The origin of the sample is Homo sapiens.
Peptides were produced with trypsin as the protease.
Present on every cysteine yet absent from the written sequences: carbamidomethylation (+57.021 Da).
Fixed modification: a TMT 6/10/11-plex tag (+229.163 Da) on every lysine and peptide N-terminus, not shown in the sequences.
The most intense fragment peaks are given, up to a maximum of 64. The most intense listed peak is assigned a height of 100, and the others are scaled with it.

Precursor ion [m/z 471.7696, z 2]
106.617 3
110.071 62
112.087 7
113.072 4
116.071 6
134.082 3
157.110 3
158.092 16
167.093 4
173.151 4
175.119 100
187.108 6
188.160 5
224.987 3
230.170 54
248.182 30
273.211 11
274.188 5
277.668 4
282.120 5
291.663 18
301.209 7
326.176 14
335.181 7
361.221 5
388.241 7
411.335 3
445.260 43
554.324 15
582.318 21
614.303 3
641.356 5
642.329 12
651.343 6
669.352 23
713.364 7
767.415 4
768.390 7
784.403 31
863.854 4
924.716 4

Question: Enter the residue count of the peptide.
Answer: The peptide has 7 residues.

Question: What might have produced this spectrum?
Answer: {"ASGHSVR": 0.98}

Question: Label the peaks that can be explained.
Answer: 175.12 y1; 274.19 y2; 361.22 y3; 642.33 y6; 301.21 b1; 388.24 b2; 445.26 b3; 582.32 b4; 291.66 b4++; 669.35 b5; 335.18 b5++; 157.11 y1-H2O; 158.09 y1-NH3; 651.34 b5-H2O; 326.18 b5-H2O++; 273.21 a1; 554.32 a4; 641.36 a5; 187.11 internal SV; 282.12 internal SGH; 110.07 Imm-H; 112.09 Imm-R-NH3; 230.17 intact tag

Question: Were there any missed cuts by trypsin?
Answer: Missed cleavages: none.

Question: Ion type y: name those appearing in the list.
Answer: y1, y2, y3 and y6.

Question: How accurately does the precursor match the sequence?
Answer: The deviation from the calculated m/z of 471.7696 is +0.1 ppm.

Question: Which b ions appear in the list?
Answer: b1, b2, b3, b4 and b5.